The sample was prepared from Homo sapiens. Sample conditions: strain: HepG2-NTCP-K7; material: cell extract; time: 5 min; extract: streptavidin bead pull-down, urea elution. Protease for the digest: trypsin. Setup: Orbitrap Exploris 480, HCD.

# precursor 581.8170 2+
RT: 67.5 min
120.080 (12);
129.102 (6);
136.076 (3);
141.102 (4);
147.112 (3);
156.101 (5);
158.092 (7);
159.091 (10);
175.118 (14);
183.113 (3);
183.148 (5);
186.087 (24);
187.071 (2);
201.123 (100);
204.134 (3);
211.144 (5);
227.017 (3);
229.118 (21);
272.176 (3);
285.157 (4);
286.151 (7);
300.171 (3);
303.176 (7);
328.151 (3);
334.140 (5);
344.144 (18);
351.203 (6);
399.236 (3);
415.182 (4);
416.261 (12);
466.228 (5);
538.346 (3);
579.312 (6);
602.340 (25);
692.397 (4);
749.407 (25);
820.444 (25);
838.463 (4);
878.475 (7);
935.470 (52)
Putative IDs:
#1 [Carbamidomethyl]-AGVWLIDFGK - 70%
Measured neutral mass: 1161.619 Da
Annotated peaks:
immonium F 120.08
y1-18 129.10
y1 147.11
a2 158.09
immonium W 159.09
b2 186.09
y2 204.13
b3 285.16
y3 351.20
y4 466.23
y5 579.31
y6 692.40
y7 878.48